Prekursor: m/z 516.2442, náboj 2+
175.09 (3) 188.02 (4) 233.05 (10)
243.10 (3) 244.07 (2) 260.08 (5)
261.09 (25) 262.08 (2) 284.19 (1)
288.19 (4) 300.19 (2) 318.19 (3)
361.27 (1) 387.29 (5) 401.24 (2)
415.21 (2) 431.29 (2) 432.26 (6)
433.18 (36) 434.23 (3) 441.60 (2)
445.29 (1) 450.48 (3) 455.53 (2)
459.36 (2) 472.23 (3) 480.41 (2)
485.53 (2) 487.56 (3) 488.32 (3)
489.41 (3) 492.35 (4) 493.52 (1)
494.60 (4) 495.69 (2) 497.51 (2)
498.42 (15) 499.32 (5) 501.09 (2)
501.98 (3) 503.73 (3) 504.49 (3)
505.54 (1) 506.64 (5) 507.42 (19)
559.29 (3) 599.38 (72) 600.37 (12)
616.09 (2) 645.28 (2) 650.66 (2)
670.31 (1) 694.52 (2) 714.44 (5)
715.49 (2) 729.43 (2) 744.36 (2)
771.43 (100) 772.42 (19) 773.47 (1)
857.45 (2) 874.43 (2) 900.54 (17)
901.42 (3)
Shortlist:
#1 MQ[Deamidated]GDPDVLR 98%
Monoisotopic mass: 1030.4753 Da; Error: -1.5 ppm; Backbone bonds with an ion: 7 of 8; Protein match: Bacterioferritin BfrA (bfr, P9WPQ9)
What each peak is: 175.09 -> y1; 288.19 -> y2; 387.29 -> y3; 599.38 -> y5; 714.44 -> y6; 771.43 -> y7; 900.54 -> y8; 261.09 -> b2; 318.19 -> b3; 433.18 -> b4; 645.28 -> b6; 744.36 -> b7; 243.10 -> b2-H2O; 233.05 -> a2; 507.42 -> precursor-H2O^2; 434.23 -> b4 M+1; 600.37 -> y5 M+1; 715.49 -> y6 M+1; 772.42 -> y7 M+1; 901.42 -> y8 M+1

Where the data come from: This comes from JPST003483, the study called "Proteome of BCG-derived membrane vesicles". Sample: Mycobacterium tuberculosis variant bovis BCG. The proteomes of membrane vesicles (extracellular vesicles) from Mycobacterium bovis BCG were compared between two culture conditions: static culture in Sauton's medium, used for vaccine production, and planktonic culture in Mueller-Hinton II broth. Two samples came from each condition. Experimental condition: strain: BCG; material: membrane vesicles; extract: SDS-PAGE in-gel tryptic digest. Proteolysis was carried out with trypsin. Instrument: LTQ Orbitrap Velos Pro. Fragment m/z values are accurate only to about 0.5.